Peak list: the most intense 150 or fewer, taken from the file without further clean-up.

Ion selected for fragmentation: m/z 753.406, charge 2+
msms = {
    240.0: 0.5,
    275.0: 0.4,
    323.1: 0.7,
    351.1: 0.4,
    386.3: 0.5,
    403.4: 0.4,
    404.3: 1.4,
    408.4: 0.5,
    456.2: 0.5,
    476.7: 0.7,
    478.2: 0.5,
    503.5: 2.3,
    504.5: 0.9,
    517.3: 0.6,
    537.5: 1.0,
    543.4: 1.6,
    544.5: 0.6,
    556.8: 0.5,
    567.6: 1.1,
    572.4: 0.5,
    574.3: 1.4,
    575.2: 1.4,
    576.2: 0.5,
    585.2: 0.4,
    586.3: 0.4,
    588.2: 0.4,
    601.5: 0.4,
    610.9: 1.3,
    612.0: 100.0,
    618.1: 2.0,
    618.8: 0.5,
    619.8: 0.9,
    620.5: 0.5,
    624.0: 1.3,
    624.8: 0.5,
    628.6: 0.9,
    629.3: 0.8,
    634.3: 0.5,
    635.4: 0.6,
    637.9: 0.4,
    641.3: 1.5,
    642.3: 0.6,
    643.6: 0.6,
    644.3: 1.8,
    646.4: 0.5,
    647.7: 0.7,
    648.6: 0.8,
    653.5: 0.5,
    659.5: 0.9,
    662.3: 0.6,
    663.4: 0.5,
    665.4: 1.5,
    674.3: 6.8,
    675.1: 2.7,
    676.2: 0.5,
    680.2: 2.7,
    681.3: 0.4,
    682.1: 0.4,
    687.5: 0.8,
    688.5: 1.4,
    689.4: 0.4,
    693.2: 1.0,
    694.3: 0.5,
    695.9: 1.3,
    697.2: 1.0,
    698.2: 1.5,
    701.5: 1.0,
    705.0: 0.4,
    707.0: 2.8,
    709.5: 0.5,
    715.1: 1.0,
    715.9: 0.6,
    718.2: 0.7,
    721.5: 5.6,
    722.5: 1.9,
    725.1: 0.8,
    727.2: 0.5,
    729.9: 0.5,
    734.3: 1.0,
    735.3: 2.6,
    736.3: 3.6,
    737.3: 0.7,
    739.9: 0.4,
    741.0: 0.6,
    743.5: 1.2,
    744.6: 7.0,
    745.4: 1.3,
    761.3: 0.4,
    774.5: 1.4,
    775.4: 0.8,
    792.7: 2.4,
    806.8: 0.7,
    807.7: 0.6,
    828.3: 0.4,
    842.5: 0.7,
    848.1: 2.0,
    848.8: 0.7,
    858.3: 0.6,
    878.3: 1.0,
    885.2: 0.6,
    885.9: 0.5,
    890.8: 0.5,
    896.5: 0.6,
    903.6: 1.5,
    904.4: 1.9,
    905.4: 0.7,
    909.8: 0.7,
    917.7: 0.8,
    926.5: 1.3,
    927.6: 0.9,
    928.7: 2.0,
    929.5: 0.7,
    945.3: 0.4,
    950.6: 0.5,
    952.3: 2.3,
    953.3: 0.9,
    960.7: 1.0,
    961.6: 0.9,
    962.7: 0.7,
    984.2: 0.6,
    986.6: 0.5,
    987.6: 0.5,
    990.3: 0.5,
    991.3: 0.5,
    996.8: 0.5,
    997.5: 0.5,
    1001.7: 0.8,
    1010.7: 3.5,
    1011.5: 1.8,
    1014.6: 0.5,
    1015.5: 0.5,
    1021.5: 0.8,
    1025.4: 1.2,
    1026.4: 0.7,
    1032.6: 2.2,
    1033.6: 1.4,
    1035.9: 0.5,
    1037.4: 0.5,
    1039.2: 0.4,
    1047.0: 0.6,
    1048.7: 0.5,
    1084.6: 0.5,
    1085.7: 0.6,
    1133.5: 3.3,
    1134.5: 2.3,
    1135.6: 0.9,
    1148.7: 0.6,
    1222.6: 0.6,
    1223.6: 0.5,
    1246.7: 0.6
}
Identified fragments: 503.5 [y4], 1032.6 [y9], 1133.5 [y10 +T], 674.3 [y12++ +TL], 744.6 [precursor-H2O++], 504.5 [y4 isotope], 1033.6 [y9 isotope], 1134.5 [y10 isotope]
Best match: SATLTEESLAVEKK
Confidence: very likely
Molecular formula: C64H112N16O25 | Intensity explained: 10% | Order not shown by the fragments: S1-A2, T3-L4, E6-A10, V11-K14

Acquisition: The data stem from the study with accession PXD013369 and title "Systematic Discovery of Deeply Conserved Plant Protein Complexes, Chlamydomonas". Material from Chlamydomonas reinhardtii was analysed. Conditions of this sample: run type: fraction series; strain: UTEX 2337 (cell wall-less); material: whole cells; extract: nuclear extract (CelLytic PN kit); method: size exclusion fractionation (BioSep-SEC-s4000), Orbitrap Fusion; fraction: 14. Peptides were generated by digestion with trypsin. The fragment scans are low resolution (about ±0.5 m/z).